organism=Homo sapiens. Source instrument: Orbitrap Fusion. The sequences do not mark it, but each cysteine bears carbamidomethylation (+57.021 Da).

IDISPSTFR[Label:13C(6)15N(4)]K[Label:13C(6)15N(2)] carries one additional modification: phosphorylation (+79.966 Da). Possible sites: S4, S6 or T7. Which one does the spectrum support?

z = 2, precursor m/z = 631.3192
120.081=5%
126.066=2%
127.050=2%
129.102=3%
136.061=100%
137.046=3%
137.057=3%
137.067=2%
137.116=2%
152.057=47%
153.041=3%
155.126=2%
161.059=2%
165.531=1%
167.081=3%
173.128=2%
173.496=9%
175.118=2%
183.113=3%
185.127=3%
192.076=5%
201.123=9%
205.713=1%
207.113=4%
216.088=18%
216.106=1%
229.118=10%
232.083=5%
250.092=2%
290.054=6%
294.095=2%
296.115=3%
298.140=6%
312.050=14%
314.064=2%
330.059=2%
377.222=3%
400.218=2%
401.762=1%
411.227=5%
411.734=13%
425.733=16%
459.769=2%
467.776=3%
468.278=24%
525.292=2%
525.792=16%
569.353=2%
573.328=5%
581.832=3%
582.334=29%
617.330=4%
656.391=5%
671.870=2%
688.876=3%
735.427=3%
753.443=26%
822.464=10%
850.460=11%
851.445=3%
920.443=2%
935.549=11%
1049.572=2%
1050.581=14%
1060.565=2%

With the modification at S4, the peptide reads IDIS[Phospho]PSTFR[Label:13C(6)15N(4)]K[Label:13C(6)15N(2)]. S4 fits y6(2+) at 377.222, y5 at 656.391 and y6 at 753.443; the alternative, S6, fails to. The assignment to S4 agrees with y6(2+) at 377.222, y5 at 656.391 and y6 at 753.443, while the assignment to T7 does not.

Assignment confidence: secure
Peak identities: 120.081 = immonium F, 137.116 = y1-H2O, 155.126 = y1, 201.123 = a2, 229.118 = b2, 377.222 = y6(2+), 411.227 = b4-H3PO4, 411.734 = y7-H3PO4(2+), 468.278 = y8-H3PO4(2+), 525.792 = y9-H3PO4(2+), 569.353 = y4, 582.334 = precursor-H3PO4(2+), 656.391 = y5, 735.427 = y6-H2O, 753.443 = y6, 822.464 = y7-H3PO4, 920.443 = y7, 935.549 = y8-H3PO4, 1050.581 = y9-H3PO4